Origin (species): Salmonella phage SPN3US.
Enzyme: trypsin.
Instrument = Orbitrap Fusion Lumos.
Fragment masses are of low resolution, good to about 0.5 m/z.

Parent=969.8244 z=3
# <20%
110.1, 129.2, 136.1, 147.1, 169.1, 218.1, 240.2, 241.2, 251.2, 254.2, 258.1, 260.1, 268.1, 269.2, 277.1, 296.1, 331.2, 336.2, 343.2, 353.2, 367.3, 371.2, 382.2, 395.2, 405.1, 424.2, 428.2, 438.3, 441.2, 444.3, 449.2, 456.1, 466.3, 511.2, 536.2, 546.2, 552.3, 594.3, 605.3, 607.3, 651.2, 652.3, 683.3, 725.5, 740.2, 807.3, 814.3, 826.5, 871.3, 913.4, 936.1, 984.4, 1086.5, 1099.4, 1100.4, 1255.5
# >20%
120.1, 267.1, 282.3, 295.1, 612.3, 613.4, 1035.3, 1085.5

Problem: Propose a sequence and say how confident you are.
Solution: FFEQMGVPTHLSDYGLDGSTIPALLAK [99%]

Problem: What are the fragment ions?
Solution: 147.1: y1, 218.1: y2, 331.2: y3, 444.3: y4, 258.1: y5++, 612.3: y6, 725.5: y7, 826.5: y8, 913.4: y9, 1085.5: y11, 936.1: y18++, 1035.3: y20++, 295.1: b2, 424.2: b3, 552.3: b4, 683.3: b5, 740.2: b6, 277.1: b2-H2O, 267.1: a2, 110.1: imm(H), 120.1: imm(F), 136.1: imm(Y), 613.4: y6 M+1, 1086.5: y11 M+1

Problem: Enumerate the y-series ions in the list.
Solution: y1, y2, y3, y4, y5, y6, y7, y8, y9, y11, y18 and y20.

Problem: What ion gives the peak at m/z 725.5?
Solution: m/z 725.5 = y7; the last 7 residues (IPALLAK), charge 1+.

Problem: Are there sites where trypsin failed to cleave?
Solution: No missed sites.

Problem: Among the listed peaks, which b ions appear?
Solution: b2, b3, b4, b5 and b6.